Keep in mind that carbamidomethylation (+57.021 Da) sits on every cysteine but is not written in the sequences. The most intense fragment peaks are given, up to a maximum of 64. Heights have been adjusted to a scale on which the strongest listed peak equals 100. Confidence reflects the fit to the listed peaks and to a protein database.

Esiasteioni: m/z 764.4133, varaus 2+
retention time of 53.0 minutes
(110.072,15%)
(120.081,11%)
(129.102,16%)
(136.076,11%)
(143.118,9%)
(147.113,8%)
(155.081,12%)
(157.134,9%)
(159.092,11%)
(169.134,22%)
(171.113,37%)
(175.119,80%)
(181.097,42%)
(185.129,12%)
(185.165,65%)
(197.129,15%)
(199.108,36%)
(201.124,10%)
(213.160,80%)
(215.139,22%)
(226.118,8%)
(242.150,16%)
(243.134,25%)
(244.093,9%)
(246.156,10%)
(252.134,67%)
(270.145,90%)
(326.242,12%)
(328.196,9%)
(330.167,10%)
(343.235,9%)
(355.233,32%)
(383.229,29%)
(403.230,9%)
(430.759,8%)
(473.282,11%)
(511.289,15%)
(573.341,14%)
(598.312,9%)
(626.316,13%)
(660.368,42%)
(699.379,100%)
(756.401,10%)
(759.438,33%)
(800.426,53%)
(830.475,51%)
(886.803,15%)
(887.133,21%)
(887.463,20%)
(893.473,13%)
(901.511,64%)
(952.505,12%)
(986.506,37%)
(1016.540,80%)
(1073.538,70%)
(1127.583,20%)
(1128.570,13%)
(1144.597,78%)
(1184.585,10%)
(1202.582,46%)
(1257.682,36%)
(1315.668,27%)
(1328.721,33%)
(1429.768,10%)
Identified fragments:
- 175.119: y1 +R
- 473.282: y4 +QGL
- 699.379: y6 +PE
- 800.426: y7 +T
- 986.506: y8 +W
- 1073.538: y9 +S
- 1202.582: y10 +E
- 1315.668: y11 +I
- 213.160: b2 +LV
- 326.242: b3 +I
- 328.196: y3-NH3
- 185.165: a2
- 330.167: IES internal
- 159.092: imm W
Candidate sequences:
* LVIESWTPEQGLR, 99%
Mods: none | Calculated mass: 1526.8093 Da | Error: +1.8 ppm | Explained intensity: 34% | Bond coverage: 8 of 12 | Protein match: Uncharacterized protein (FRAAL4125, Q0RIA4) | Protein positions: 139-151 | Observed mass: 1526.812 Da
Probably mixed in: PTALQDAAVSAVLDR [z=2] - b2 199.108, b3 270.145, b4 383.229, y3 403.230, b5 511.289, b6 626.316, y6 660.368, y7 759.438, y8 830.475, y9 901.511, y10 1016.540, y11 1144.597, y12 1257.682, y13 1328.721, y14 1429.768

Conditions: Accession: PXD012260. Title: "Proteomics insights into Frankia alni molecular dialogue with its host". Origin (species): Frankia alni ACN14a. Proteins were cut into peptides with trypsin. What were the spectra measured on? Q Exactive.